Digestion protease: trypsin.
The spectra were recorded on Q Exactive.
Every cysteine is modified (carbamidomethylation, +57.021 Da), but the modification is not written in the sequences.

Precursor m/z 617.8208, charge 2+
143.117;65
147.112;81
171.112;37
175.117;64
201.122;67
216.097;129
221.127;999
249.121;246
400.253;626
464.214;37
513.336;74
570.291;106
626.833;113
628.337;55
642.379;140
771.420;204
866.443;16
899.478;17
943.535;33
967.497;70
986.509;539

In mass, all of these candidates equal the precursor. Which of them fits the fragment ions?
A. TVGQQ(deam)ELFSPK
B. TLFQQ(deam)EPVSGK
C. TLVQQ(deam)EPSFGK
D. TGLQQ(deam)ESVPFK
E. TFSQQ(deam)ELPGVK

It is E, TFSQQ(deam)ELPGVK. b and y ions with a match: 2 for A, 1 for B, 1 for C, 1 for D and 9 for E.

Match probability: 0.99
Annotated peaks: 147.112 y1, 216.097 int(SQ), 221.127 a2, 249.121 b2, 400.253 y4, 464.214 b4, 513.336 y5, 642.379 y6, 771.420 y7, 899.478 y8, 986.509 y9